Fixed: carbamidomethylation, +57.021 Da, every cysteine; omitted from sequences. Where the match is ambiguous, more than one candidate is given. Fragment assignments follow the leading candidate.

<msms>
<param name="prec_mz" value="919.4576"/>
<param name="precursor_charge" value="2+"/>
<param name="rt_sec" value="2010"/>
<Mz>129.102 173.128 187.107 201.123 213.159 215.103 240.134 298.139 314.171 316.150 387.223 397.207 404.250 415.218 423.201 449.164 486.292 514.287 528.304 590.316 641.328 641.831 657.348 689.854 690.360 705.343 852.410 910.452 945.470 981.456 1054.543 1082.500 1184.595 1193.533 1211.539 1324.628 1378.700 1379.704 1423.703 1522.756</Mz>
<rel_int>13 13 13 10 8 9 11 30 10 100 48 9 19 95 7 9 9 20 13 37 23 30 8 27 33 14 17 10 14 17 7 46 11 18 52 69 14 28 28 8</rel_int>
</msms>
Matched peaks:
y1-H2O	129.102
a2	173.128
int DV-CO	187.107
b2	201.123
int VL	213.159
int DV	215.103
b3-H2O	298.139
int DVV	314.171
b3	316.150
y3-NH3	387.223
b4-H2O	397.207
y3	404.250
b4	415.218
int EFDG	449.164
a5	486.292
b5	514.287
y5	590.316
y6	705.343
y7	852.410
prec-H2O(2+)	910.452
y8	981.456
y9	1082.500
y10-H2O	1193.533
y10	1211.539
y11	1324.628
y12	1423.703
y13	1522.756
Candidates, best first:
  VTDVVLETEFDGEKEK (confidence 99%)
Mods: none; Theoretical neutral mass: 1836.8993 Da; Intensity explained: 76%; Cleavages seen: 11 of 15; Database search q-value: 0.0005

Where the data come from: The protease here was trypsin. The data come from Orbitrap Fusion.